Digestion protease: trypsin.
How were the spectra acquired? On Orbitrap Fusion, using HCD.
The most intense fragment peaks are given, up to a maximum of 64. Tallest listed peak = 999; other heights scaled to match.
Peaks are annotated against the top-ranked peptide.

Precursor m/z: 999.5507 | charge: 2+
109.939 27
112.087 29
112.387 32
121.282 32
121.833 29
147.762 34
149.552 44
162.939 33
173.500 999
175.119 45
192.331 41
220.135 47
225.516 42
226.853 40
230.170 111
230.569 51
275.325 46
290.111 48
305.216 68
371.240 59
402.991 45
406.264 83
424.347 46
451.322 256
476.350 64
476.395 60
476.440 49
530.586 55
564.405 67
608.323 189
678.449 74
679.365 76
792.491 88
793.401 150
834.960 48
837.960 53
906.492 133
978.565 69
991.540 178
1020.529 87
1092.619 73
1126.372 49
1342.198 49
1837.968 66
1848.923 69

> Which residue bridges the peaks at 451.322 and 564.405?
The peaks are 113.083 apart, matching leucine or isoleucine (L/I) with residue mass 113.084.

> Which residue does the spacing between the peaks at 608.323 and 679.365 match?
The difference is 71.042, which corresponds to alanine (A), residue mass 71.037.

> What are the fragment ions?
- y1, 451.322
- y2, 564.405
- y3, 678.449
- y4, 792.491
- y5, 978.565
- y6, 1092.619
- b1, 406.264
- b3, 608.323
- b4, 679.365
- b5, 793.401
- b6, 906.492
- b7, 1020.529
- cleaved tag, 305.216

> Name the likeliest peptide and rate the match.
(+304.21)-TSDANINWNNLK(+304.21)
Match probability: 0.99